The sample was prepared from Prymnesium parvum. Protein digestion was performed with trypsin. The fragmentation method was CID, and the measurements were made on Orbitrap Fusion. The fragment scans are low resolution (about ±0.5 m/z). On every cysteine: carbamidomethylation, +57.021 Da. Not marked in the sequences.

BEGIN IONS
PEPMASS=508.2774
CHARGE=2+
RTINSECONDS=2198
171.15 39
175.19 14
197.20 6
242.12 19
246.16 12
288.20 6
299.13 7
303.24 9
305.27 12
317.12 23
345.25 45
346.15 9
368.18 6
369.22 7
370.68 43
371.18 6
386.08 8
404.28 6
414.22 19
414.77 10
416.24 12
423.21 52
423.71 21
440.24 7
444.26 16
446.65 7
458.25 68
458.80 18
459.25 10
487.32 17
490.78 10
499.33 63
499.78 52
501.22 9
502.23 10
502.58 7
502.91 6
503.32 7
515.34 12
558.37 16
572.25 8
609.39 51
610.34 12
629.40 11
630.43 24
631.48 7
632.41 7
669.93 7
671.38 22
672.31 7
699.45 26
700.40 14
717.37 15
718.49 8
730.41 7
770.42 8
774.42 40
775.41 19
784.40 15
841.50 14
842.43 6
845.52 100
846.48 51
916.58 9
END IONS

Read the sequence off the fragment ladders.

Given a precursor m/z of 508.2774 and a charge of 2+, the neutral mass equals 1014.540 Da.

y ions read from the C-terminal end; the starting point is water plus a proton (19.018):
y1 175.19: +156.17 = R
y2 288.20: +113.01 = L/I
y3 345.25: +57.05 = G
y4 444.26: +99.01 = V
y5 515.34: +71.08 = A
y6 630.43: +115.09 = D
y7 717.37: +86.94 = S
y8 774.42: +57.05 = G
y9 845.52: +71.10 = A
y10 916.58: +71.06 = A
Remainder from the last y ion to MH+: 98.97 = V

b series, read from the N-terminus, starting from a proton (1.007):
b2 171.15: +170.14 = perhaps A + V, or G + L/I (order unknown)
b3 242.12: +70.97 = A
b4 299.13: +57.01 = G
b5 386.08: +86.95 = S
b6 501.22: +115.14 = D
b7 572.25: +71.03 = A
b8 671.38: +99.13 = V
b10 841.50: +170.12 = perhaps A + V, or G + L/I (order unknown)
Delta mass, final b ion to full peptide (MH+ minus water): 156.04 = R

Assigned peptide VAAGSDAVGLR, theoretical mass 1014.546 Da. Caveat: nothing in these steps tells L from I.

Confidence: very strong
Peaks accounted for:
y1: 175.19
y2: 288.20
y3: 345.25
y4: 444.26
y5: 515.34
y6: 630.43
y7: 717.37
y8: 774.42
y9: 845.52
y9^2: 423.21
y10: 916.58
y10^2: 458.80
b2: 171.15
b3: 242.12
b4: 299.13
b5: 386.08
b6: 501.22
b7: 572.25
b8: 671.38
b10: 841.50
b5-H2O: 368.18
b5-NH3: 369.22
parent-H2O^2: 499.33
y6 isotope: 631.48
b8 isotope: 672.31
y7 isotope: 718.49
y8 isotope: 775.41
b10 isotope: 842.43
y9 isotope: 846.48